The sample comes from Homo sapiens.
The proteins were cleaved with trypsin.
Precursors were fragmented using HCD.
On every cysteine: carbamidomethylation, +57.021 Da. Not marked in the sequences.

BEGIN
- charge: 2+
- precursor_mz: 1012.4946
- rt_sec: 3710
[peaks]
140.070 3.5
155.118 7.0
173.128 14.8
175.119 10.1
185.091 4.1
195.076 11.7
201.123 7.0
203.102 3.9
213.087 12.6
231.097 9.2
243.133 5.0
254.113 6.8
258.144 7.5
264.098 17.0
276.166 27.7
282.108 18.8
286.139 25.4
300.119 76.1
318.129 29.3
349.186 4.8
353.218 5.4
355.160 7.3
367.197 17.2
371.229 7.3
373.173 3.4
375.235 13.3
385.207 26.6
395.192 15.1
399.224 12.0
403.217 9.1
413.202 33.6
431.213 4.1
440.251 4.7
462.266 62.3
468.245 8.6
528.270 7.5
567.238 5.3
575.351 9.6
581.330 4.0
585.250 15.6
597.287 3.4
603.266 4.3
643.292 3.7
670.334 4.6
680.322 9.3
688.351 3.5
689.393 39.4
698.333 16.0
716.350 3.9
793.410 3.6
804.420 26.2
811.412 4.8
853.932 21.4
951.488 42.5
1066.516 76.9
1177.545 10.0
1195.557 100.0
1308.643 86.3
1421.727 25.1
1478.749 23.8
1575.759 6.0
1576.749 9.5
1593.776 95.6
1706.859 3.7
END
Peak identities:
- 175.119: y1 +R
- 276.166: y2 +T
- 375.235: y3 +V
- 462.266: y4 +S
- 575.351: y5 +I
- 689.393: y6 +N
- 804.420: y7 +D
- 951.488: y8 +F
- 1066.516: y9 +D
- 1195.557: y10 +E
- 1308.643: y11 +L
- 1421.727: y12 +L
- 1478.749: y13 +G
- 1593.776: y14 +N(deam)
- 1706.859: y15 +I
- 853.932: y15^2
- 231.097: b2 +ET
- 318.129: b3 +S
- 431.213: b4 +I
- 603.266: b6 +N(deam)G
- 716.350: b7 +L
- 1177.545: y10-18
- 1575.759: y14-18
- 1576.749: y14-17
- 213.087: b2-18
- 300.119: b3-18
- 413.202: b4-18
- 585.250: b6-18
- 698.333: b7-18
- 811.412: b8-18
- 203.102: a2
- 403.217: a4
- 688.351: a7
- 173.128: internal-SI-28
- 201.123: internal-SI
- 243.133: internal-LE
- 286.139: internal-IN(deam)G
- 373.173: internal-SIN(deam)G
- 399.224: internal-IN(deam)GL
Candidate: ETSIN(deam)GLLEDFDNISVTR
Match probability: 0.99
Alternative assignments: none in contention
Modifications: deamidation on N5
Mass error: +0.0 ppm
Matched intensity: 82%
Bonds covered: 16 of 17
Protein match: Serine/threonine-protein kinase PAK 5 (PAK5, Q9P286)
Protein positions: 79-96
Organism: Homo sapiens
Order not fixed by the main ion series: E1-T2